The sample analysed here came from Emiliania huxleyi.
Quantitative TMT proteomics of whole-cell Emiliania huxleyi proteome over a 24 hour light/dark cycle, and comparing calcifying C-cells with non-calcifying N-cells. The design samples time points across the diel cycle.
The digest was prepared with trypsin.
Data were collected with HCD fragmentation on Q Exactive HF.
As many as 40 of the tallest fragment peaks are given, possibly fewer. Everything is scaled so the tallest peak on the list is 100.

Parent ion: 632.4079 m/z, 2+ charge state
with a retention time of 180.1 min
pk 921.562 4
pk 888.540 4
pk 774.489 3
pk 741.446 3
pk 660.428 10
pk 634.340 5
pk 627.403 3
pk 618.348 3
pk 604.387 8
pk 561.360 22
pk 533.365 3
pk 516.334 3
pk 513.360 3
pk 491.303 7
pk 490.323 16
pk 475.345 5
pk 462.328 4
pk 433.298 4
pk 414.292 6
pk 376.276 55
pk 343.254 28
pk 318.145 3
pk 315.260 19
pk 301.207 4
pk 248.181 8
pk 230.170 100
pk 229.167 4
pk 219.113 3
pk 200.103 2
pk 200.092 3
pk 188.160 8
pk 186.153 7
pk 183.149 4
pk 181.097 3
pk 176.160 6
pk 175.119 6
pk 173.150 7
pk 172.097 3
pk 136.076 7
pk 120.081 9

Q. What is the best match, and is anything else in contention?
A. (+229.16)-LFAVIDK(+229.16) (0.99)

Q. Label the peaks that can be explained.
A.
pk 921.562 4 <y6>
pk 888.540 4 <b6>
pk 774.489 3 <y5>
pk 741.446 3 <unknown>
pk 660.428 10 <b4>
pk 634.340 5 <unknown>
pk 627.403 3 <unknown>
pk 618.348 3 <unknown>
pk 604.387 8 <y3>
pk 561.360 22 <b3>
pk 533.365 3 <a3>
pk 516.334 3 <unknown>
pk 513.360 3 <unknown>
pk 491.303 7 <y2>
pk 490.323 16 <b2>
pk 475.345 5 <unknown>
pk 462.328 4 <a2>
pk 433.298 4 <unknown>
pk 414.292 6 <unknown>
pk 376.276 55 <y1>
pk 343.254 28 <b1>
pk 318.145 3 <unknown>
pk 315.260 19 <a1>
pk 301.207 4 <unknown>
pk 248.181 8 <unknown>
pk 230.170 100 <intact tag>
pk 229.167 4 <unknown>
pk 219.113 3 <FA internal>
pk 200.103 2 <unknown>
pk 200.092 3 <unknown>
pk 188.160 8 <unknown>
pk 186.153 7 <unknown>
pk 183.149 4 <unknown>
pk 181.097 3 <unknown>
pk 176.160 6 <unknown>
pk 175.119 6 <unknown>
pk 173.150 7 <unknown>
pk 172.097 3 <unknown>
pk 136.076 7 <unknown>
pk 120.081 9 <Imm-F>

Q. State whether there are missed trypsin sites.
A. Zero missed sites.

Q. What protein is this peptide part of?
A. SAP domain-containing protein (EHUX00137_LOCUS41950, A0A7S3TPZ4), residues 601 to 607.